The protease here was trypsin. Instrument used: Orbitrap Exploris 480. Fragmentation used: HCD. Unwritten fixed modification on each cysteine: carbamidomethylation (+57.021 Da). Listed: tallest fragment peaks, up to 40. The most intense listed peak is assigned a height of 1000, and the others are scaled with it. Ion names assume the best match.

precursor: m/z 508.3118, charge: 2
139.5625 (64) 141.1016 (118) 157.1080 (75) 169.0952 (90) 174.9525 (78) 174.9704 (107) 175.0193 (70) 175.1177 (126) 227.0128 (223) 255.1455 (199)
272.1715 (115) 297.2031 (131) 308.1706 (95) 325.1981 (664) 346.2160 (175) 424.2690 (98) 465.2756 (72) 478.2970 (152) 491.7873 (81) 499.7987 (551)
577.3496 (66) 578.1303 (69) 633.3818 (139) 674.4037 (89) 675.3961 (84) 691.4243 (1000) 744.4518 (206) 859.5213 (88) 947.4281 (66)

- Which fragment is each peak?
  141.1016 a2, 157.1080 y1-H2O, 169.0952 b2, 175.1177 y1, 255.1455 y2-NH3, 272.1715 y2, 297.2031 a3, 308.1706 b3-NH3, 325.1981 b3, 346.2160 y6 2+, 424.2690 y7 2+, 499.7987 prec-NH3 2+, 577.3496 y5-NH3, 674.4037 y6-NH3, 691.4243 y6, 744.4518 b7

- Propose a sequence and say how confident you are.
  1. PARPPPKPR (95%)

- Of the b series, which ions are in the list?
  b2, b3 and b7.